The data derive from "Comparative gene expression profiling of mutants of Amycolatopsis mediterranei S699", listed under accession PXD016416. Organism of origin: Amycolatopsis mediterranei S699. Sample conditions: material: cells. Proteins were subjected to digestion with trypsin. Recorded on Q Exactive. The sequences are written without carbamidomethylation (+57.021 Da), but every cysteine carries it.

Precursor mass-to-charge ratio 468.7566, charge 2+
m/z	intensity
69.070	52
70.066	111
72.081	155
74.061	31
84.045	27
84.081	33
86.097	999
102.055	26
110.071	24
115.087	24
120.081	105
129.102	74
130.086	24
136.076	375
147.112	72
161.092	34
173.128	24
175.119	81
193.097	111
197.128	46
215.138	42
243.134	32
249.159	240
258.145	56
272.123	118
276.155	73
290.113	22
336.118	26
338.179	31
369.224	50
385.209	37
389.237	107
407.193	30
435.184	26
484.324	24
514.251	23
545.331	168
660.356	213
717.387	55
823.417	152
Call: IYDGVLEK (almost certain, 99%)
Chemical formula: C43H69N9O14
Calculated monoisotopic mass: 935.4964 Da
Error: +2.4 ppm
Explained intensity: 78%
Protein match: Polyketide cyclase (RAM_02265, A0A9R0NQT8)
Protein's organism: Amycolatopsis mediterranei
Identified fragments: 86.097 L/I immonium | 136.076 Y immonium | 249.159 a2+ | 660.356 y6+ | 545.331 y5+ | 72.081 V immonium | 823.417 y7+ | 272.123 internal DGV | 389.237 y3+ | 129.102 y1-H2O+ | 276.155 y2+ | 147.112 y1+ | 258.145 y2-H2O+ | 215.138 internal LE-CO | 385.209 internal DGVL | 84.081 K-NH3 immonium | 243.134 internal LE | 84.045 E-H2O immonium | 102.055 E immonium | 336.118 internal YDG | 435.184 internal YDGV | 130.086 y1-NH3+